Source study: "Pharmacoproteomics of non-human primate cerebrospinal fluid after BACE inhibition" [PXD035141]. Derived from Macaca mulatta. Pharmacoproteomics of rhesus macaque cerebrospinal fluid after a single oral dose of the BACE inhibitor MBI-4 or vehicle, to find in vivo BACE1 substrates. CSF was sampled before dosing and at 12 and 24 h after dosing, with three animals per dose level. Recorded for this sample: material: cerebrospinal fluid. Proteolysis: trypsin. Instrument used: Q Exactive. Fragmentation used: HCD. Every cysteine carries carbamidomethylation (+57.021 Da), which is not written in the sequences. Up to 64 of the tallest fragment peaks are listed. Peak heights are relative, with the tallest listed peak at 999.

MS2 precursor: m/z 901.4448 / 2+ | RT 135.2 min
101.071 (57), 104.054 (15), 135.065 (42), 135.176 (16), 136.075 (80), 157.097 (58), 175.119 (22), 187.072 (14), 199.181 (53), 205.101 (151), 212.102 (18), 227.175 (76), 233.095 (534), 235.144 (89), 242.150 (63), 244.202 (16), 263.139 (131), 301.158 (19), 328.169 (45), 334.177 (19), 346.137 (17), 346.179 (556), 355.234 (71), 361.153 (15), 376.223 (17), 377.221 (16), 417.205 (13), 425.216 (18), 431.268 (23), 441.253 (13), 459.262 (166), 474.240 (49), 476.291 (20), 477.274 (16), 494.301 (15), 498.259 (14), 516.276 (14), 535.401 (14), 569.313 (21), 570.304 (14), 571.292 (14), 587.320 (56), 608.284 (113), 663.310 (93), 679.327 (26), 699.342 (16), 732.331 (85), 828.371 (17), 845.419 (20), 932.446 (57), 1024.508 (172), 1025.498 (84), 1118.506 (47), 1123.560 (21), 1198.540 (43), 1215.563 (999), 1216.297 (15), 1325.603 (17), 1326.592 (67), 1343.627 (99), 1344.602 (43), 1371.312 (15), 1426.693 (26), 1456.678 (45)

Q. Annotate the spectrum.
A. 175.12: y1, 425.22: y3, 732.33: y6, 845.42: y7, 932.45: y8, 1118.51: y10, 1215.56: y11, 608.28: y11²⁺, 1343.63: y12, 233.10: b2, 346.18: b3, 459.26: b4, 587.32: b5, 1198.54: y11-NH3, 1325.60: y12-H2O, 1326.59: y12-NH3, 663.31: y12-H2O²⁺, 328.17: b3-H2O, 441.25: b4-H2O, 569.31: b5-H2O, 205.10: a2, 431.27: a4, 187.07: internal-GE, 199.18: internal-LL-CO, 227.18: internal-LL, 242.15: internal-LQ, 355.23: internal-LLQ, 101.07: immonium Q, 104.05: immonium M, 136.08: immonium Y

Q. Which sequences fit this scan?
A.
1. TMLLQPGESLGSYSYR - 0.99

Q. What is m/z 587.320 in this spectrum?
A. The annotation at m/z 587.320 is b5, which stands for the first 5 residues (TMLLQ), charge 1+.